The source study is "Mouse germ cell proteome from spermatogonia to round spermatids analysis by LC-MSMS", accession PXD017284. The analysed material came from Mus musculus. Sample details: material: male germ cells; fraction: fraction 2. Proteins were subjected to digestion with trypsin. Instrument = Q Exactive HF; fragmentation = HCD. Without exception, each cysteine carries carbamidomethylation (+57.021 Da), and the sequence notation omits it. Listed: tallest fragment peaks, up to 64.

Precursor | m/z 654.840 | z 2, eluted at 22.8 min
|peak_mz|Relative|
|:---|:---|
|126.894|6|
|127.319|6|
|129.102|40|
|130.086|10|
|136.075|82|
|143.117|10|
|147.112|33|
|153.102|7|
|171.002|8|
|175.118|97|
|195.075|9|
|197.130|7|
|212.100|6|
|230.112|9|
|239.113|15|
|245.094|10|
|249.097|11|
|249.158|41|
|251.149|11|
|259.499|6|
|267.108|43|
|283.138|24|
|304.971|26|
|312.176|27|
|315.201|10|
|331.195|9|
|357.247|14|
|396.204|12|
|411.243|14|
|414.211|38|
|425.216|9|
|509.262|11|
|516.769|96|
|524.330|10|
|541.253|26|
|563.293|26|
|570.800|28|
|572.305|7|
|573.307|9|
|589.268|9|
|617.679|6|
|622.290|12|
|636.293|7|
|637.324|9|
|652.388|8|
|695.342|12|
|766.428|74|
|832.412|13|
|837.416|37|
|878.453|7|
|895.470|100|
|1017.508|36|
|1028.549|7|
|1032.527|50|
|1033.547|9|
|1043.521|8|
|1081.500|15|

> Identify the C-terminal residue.
R, arginine.

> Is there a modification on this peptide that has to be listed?
None.

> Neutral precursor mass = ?
A neutral mass of 1307.665 Da follows from (m/z − 1.00728) × 2.

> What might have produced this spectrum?
YLHENQIVHR
Assignment confidence: firm, 99%

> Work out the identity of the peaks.
136.075: immonium Y, 175.118: y_1, 239.113: int. HE-CO, 249.097: int. HE-H2O, 249.158: a_2, 251.149: int. LH, 267.108: int. HE, 312.176: y_2, 396.204: b_3-H2O, 411.243: y_3, 414.211: b_3, 516.769: y_8^2, 524.330: y_4, 573.307: y_9^2, 652.388: y_5, 766.428: y_6, 878.453: y_7-NH3, 895.470: y_7, 1032.527: y_8
Another precursor seems to contribute: TQPM(ox)AAQAASYR (2+, m/z 655.81): 230.112: b_2, 425.216: y_3, 695.342: y_6, 837.416: y_8, 1081.500: y_10